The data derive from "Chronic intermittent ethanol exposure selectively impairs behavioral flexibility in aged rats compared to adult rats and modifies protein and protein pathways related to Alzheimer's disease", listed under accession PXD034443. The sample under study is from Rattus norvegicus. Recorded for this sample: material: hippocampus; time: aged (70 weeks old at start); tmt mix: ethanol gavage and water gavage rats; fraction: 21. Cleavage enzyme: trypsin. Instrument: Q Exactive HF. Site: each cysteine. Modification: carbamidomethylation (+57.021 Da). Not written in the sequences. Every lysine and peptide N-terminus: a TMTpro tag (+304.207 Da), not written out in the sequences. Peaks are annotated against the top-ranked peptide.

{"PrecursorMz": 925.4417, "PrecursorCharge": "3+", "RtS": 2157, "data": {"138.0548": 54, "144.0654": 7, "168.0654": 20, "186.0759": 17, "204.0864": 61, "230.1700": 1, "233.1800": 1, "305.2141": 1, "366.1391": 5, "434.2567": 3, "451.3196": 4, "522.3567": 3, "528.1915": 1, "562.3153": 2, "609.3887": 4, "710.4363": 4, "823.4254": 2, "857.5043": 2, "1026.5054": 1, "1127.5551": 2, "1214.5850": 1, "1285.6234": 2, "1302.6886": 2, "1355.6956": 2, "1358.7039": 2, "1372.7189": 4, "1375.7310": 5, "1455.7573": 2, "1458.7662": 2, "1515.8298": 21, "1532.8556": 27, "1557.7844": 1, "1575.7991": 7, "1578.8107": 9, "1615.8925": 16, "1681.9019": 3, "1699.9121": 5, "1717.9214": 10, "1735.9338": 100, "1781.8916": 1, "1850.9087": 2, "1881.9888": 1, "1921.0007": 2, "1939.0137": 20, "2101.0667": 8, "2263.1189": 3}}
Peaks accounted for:
mz,ion
451.3196,y1
522.3567,y2
609.3887,y3
710.4363,y4
857.5043,y5
434.2567,b1
562.3153,b2
823.4254,b4
138.0548,HexNAc fragment
144.0654,HexNAc fragment
168.0654,HexNAc-2H2O
186.0759,HexNAc-H2O
204.0864,HexNAc
366.1391,HexHexNAc
528.1915,Hex2HexNAc
1532.8556,Y0
1735.9338,Y1
1881.9888,Y1+Fuc
1939.0137,Y2
2101.0667,Y3
2263.1189,Y4
305.2141,intact tag
Peptide call: EQN(HexNAc3Hex3Fuc1)FTSAK - 90%
Mods: an N-glycan of composition HexNAc3Hex3Fuc1 on N3 | Calculated monoisotopic mass: 2773.3037 Da | Share of listed intensity explained: 77% | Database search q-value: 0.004 | Protein: Leukocyte surface antigen CD47 (Cd47, P97829)